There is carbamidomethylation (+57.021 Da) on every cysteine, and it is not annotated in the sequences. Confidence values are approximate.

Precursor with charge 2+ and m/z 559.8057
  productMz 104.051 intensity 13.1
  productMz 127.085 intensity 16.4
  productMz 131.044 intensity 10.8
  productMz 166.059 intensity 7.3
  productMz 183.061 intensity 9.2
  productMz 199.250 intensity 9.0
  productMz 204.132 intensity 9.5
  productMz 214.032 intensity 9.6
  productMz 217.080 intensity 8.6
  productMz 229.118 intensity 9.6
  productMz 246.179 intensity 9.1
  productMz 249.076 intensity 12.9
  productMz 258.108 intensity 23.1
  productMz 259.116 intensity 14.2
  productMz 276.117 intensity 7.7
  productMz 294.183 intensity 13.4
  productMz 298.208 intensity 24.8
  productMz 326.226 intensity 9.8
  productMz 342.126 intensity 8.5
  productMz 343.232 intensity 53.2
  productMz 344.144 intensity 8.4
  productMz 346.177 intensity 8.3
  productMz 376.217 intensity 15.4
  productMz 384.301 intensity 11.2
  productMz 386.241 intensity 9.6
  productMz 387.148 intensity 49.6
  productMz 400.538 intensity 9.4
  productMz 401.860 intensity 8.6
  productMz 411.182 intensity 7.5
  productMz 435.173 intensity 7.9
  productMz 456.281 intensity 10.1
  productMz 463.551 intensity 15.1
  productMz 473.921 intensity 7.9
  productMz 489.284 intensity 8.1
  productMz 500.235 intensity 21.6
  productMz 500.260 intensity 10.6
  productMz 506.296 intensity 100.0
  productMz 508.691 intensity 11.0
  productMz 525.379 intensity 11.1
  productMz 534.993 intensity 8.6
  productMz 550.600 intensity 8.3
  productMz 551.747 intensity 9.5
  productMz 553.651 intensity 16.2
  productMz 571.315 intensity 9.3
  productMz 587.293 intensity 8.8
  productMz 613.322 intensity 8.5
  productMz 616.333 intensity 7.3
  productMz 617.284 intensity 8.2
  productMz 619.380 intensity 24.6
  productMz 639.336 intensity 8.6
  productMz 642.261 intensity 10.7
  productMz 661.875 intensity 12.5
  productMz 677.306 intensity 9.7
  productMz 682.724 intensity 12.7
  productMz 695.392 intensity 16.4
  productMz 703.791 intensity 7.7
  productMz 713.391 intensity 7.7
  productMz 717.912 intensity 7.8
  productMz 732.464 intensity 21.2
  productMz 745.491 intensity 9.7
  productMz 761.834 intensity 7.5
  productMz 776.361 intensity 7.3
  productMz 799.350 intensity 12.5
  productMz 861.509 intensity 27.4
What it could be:
1. EQELKSRTK - 60%
2. anything else - 40%
Observed mass: 1117.597 Da
Identified fragments: b3 387.15 | y7 861.51 | y5 619.38 | b2 258.11 | b4 500.24 | y6 732.46 | y3-H2O 386.24

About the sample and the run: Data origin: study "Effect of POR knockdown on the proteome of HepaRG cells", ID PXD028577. Sample from Homo sapiens. Experimental condition: strain: HepaRG; material: differentiated HepaRG cells. Proteins were digested with trypsin. MS instrument: 6550 iFunnel Q-TOF LC/MS.